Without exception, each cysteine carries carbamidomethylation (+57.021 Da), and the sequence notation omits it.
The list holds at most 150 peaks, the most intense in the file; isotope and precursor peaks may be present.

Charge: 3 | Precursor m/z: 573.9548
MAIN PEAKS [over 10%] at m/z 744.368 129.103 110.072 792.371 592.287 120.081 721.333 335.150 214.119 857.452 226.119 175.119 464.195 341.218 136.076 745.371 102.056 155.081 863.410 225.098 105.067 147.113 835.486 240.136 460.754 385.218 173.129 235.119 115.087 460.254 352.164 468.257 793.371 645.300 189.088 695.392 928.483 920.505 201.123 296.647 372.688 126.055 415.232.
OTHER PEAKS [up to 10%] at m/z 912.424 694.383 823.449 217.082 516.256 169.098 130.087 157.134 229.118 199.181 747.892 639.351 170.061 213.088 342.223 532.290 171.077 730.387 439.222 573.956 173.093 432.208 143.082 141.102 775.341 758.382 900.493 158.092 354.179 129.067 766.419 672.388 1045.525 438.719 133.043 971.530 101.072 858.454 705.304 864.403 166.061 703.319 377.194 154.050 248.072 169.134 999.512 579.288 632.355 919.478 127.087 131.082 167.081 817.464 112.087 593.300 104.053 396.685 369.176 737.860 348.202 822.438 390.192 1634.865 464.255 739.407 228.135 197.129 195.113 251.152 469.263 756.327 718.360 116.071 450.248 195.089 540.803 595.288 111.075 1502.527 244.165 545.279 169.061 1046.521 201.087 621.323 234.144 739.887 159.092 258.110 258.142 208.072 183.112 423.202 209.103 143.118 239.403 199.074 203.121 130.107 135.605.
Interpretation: VERFPDLAAEKECR, almost certain, 99%
Mods: only the fixed ones; Theoretical neutral mass: 1718.8410 Da; Share of listed intensity explained: 41%; Bonds covered: 11 of 13; Species: Homo sapiens; Observed mass: 1718.843 Da
Fragment ions:
| m/z | ion |
|---|---|
| 102.06 | imm E |
| 112.09 | imm R-NH3 |
| 120.08 | imm F |
| 133.04 | imm C(cam) |
| 158.09 | y1-NH3 |
| 175.12 | y1 |
| 201.12 | a2 |
| 229.12 | b2 |
| 296.65 | y4++ |
| 335.15 | y2 |
| 352.16 | y5-H2O++ |
| 372.69 | b6++ |
| 385.22 | b3 |
| 396.69 | y6++ |
| 423.20 | y7-H2O++ |
| 432.21 | y7++ |
| 464.20 | y3 |
| 516.26 | internal RFPD |
| 532.29 | b4 |
| 573.96 | prec+++ |
| 592.29 | y4 |
| 703.32 | y5-H2O |
| 721.33 | y5 |
| 737.86 | y12-NH3++ |
| 744.37 | b6 |
| 745.37 | b6 M+1 |
| 775.34 | y6-NH3 |
| 792.37 | y6 |
| 793.37 | y6 M+1 |
| 857.45 | b7 |
| 858.45 | b7 M+1 |
| 863.41 | y7 |
| 900.49 | a8 |
| 928.48 | b8 |
| 971.53 | a9 |
| 999.51 | b9 |

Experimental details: The sample material stems from Homo sapiens. Recorded for this sample: strain: HCT116; material: cultured cells; extract: cytoplasmic fraction; treatment: untreated; method: shotgun LC-MS/MS, Q Exactive. The digestion used trypsin. Method used for fragmentation: HCD.